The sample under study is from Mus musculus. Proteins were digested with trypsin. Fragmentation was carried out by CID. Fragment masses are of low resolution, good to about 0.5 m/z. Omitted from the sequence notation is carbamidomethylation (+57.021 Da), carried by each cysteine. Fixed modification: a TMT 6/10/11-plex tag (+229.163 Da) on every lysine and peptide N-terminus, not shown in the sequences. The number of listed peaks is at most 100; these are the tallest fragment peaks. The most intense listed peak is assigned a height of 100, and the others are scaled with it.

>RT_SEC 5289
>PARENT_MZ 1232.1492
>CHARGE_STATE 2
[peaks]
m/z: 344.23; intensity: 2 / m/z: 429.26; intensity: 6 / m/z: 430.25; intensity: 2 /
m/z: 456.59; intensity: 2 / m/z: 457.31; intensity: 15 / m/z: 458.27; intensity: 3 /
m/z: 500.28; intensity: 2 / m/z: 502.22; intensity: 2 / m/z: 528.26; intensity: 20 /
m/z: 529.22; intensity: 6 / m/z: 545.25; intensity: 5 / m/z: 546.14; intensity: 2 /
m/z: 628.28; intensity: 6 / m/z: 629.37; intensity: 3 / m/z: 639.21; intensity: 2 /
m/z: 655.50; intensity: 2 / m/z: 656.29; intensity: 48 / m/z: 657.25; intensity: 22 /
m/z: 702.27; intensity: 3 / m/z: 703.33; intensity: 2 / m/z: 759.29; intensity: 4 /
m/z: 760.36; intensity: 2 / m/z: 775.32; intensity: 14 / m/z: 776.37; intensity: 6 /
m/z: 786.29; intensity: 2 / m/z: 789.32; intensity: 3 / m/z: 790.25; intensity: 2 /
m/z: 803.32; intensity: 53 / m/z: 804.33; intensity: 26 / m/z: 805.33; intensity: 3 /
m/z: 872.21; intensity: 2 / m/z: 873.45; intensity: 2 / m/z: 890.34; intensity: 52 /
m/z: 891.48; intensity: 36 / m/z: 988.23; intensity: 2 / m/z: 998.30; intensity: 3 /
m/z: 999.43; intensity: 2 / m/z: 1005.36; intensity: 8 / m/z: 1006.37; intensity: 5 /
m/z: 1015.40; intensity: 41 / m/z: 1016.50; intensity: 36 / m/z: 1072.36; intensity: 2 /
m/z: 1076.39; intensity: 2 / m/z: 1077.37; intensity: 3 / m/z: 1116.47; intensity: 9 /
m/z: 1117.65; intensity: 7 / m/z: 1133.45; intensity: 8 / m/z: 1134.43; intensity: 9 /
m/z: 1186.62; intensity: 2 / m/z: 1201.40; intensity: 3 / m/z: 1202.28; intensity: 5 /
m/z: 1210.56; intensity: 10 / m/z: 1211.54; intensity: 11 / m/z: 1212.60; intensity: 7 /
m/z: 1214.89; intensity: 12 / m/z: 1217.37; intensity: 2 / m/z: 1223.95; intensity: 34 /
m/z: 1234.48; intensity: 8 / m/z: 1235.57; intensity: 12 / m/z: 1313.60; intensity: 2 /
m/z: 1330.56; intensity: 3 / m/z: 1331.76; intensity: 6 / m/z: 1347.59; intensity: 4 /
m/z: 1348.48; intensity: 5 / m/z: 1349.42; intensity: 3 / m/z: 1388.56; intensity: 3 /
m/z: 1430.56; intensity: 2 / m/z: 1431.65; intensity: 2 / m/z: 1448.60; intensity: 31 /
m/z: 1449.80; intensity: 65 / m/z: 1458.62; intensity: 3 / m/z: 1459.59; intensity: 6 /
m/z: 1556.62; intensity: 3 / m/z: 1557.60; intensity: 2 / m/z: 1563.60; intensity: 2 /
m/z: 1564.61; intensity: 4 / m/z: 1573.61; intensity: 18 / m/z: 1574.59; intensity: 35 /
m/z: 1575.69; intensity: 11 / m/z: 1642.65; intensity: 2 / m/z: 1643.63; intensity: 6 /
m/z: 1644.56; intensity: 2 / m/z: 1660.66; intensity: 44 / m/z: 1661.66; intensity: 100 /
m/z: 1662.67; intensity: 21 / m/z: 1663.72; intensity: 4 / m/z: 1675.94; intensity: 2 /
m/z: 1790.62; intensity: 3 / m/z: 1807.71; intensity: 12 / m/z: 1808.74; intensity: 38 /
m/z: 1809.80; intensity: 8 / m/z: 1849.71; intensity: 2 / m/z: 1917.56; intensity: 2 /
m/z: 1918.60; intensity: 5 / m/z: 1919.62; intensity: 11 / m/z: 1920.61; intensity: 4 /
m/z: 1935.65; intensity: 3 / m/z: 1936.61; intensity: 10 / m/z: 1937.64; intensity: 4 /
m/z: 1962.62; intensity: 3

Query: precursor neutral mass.
A neutral mass of 2462.284 Da follows from (m/z − 1.00728) × 2.

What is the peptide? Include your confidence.
1) NLAQFPDTITGADTSSLVEVR [99%]

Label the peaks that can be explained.
502.22 [y4]; 702.27 [y6]; 789.32 [y7]; 890.34 [y8]; 1005.36 [y9]; 1133.45 [y11]; 1234.48 [y12]; 1347.59 [y13]; 1448.60 [y14]; 1660.66 [y16]; 1807.71 [y17]; 457.31 [b2]; 528.26 [b3]; 656.29 [b4]; 803.32 [b5]; 1015.40 [b7]; 1116.47 [b8]; 1458.62 [b12]; 1573.61 [b13]; 1217.37 [y12-NH3]; 1431.65 [y14-NH3]; 1642.65 [y16-H2O]; 1643.63 [y16-NH3]; 639.21 [b4-NH3]; 786.29 [b5-NH3]; 998.30 [b7-NH3]; 1211.54 [b9-H2O]; 1313.60 [b10-NH3]; 1556.62 [b13-NH3]; 429.26 [a2]; 500.28 [a3]; 628.28 [a4]; 775.32 [a5]; 1223.95 [prec-NH3++]; 458.27 [b2 isotope]; 529.22 [b3 isotope]; 657.25 [b4 isotope]; 703.33 [y6 isotope]; 804.33 [b5 isotope]; 891.48 [y8 isotope]; 999.43 [b7-NH3 isotope]; 1006.37 [y9 isotope]; 1117.65 [b8 isotope]; 1557.60 [b13-NH3 isotope]; 1644.56 [y16-NH3 isotope]

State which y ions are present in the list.
y4, y6, y7, y8, y9, y11, y12, y13, y14, y16 and y17.

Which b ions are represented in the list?
b2, b3, b4, b5, b7, b8, b12 and b13.